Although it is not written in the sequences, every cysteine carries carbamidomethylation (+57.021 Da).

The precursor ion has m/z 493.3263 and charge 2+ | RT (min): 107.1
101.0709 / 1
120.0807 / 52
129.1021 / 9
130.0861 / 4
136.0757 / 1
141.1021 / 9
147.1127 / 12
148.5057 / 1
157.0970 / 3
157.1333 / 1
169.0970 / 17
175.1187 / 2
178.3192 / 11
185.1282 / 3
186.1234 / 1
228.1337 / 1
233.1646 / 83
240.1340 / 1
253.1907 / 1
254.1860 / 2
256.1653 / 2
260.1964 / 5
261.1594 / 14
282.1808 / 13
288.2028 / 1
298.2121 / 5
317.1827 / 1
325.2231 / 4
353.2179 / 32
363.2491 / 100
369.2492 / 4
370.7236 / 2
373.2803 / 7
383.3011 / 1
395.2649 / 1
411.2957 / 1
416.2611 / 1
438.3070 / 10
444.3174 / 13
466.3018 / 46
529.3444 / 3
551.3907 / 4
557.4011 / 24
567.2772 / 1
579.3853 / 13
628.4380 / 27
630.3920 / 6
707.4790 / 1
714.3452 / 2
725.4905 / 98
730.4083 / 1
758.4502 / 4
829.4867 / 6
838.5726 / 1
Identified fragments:
ion	m/z
y1 +K	147.1127
y2 +I	260.1964
y3 +L	373.2803
y4 +A	444.3174
y5 +I	557.4011
y6 +A	628.4380
y7 +P	725.4905
y7^2	363.2491
y8 +L	838.5726
b2 +FL	261.1594
y1-18	129.1021
y1-17	130.0861
a2	233.1646
int. PA-28	141.1021
int. AI-28	157.1333
int. PA	169.0970
int. AI	185.1282
int. AIA	256.1653
int. LPA	282.1808
int. IAL	298.2121
int. PAIA	353.2179
int. AIAL	369.2492
int. LPAI	395.2649
int. IALI	411.2957
int. PAIAL	466.3018
int. PAIALI	579.3853
F immonium	120.0807
Best hit: FLPAIALIK
Certainty: 95%
Formula: C50H84N10O10; Calculated monoisotopic mass: 984.6372 Da; Error: +0.9 ppm; Bonds covered: 8 of 8; Observed mass: 984.638 Da

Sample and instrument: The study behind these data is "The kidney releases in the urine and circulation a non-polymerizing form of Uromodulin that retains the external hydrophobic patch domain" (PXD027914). Conditions of this sample: organism: Homo sapiens; method: Orbitrap Fusion Lumos, trypsin digest, EThcD. Protein cleavage by trypsin. Fragmentation mode: HCD.